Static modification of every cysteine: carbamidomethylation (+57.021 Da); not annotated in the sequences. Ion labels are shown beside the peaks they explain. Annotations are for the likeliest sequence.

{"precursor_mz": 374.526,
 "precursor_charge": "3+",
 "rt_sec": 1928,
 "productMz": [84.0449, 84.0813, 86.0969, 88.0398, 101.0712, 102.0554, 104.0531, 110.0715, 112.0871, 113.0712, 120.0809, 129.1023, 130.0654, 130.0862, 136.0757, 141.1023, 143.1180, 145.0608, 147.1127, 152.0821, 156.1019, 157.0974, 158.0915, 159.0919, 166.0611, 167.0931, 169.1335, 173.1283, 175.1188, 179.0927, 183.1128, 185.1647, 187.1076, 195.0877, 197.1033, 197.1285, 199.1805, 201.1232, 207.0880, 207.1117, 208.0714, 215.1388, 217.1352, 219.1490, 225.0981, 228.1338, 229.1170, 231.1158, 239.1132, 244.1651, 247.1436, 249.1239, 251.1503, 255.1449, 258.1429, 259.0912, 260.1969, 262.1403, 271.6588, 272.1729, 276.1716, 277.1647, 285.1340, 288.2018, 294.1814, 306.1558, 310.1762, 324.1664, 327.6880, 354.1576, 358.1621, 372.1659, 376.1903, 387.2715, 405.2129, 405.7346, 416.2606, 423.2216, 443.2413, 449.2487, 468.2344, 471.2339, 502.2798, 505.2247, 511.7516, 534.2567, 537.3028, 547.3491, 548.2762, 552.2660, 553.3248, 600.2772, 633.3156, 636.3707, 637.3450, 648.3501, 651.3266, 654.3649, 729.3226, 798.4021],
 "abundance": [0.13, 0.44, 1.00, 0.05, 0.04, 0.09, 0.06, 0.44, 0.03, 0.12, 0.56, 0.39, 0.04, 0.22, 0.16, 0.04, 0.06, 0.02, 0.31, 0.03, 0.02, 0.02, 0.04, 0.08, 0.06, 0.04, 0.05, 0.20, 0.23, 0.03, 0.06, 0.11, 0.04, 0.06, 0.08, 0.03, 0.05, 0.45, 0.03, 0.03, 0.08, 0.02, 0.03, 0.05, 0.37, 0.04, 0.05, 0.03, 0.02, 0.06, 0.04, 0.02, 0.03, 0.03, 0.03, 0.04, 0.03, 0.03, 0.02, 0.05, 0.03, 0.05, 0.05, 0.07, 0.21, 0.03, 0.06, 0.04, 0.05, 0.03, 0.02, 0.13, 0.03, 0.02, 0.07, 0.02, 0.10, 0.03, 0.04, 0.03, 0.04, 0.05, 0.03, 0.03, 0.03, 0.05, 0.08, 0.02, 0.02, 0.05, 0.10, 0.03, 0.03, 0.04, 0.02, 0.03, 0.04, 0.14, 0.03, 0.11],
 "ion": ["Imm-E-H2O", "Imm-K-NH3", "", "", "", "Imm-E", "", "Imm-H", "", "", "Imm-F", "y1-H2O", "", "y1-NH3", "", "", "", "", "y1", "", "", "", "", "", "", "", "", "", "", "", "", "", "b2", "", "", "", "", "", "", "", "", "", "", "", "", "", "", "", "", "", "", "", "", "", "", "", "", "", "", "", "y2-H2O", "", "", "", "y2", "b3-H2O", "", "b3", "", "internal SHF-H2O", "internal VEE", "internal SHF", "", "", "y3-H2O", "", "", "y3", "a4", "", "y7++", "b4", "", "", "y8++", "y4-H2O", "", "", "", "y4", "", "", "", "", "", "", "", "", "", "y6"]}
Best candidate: VSHFVEEFK
Conf.: very strong
Mods: none; Formula: C53H76N12O15; Matched intensity: 39%; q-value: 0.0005; From protein: Heat shock protein family A (Hsp70) member 1 like (HSPA1L, A0AC11ANN5); Residues: 240-248; Specificity: one end was not made by the enzyme

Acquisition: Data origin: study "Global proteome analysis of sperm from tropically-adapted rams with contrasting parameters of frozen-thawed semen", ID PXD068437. This sample is of Ovis aries origin. Digestion of the proteins employed trypsin. Which instrument? Q Exactive Plus.